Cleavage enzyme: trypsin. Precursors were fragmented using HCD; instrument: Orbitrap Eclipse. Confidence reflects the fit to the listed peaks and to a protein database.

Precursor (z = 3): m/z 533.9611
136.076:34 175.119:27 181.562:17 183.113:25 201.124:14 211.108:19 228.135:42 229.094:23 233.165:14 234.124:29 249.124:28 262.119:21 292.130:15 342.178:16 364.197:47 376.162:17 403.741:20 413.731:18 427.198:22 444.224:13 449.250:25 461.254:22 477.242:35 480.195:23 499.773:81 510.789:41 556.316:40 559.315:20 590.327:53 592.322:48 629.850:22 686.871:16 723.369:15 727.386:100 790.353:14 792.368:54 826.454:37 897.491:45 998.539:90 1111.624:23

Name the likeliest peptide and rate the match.
LNNFITAVHINTSR - 0.99

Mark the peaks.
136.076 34 ?
175.119 27 y1
181.562 17 ?
183.113 25 ?
201.124 14 ?
211.108 19 b2-NH3
228.135 42 b2
229.094 23 internal NN
233.165 14 ?
234.124 29 internal NF-CO
249.124 28 ?
262.119 21 internal NF
292.130 15 ?
342.178 16 b3
364.197 47 y6²⁺
376.162 17 internal NNF
403.741 20 ?
413.731 18 y7²⁺
427.198 22 ?
444.224 13 ?
449.250 25 y8²⁺
461.254 22 ?
477.242 35 y4
480.195 23 ?
499.773 81 y9²⁺
510.789 41 ?
556.316 40 y10²⁺
559.315 20 ?
590.327 53 y5
592.322 48 ?
629.850 22 y11²⁺
686.871 16 y12²⁺
723.369 15 ?
727.386 100 y6
790.353 14 ?
792.368 54 ?
826.454 37 y7
897.491 45 y8
998.539 90 y9
1111.624 23 y10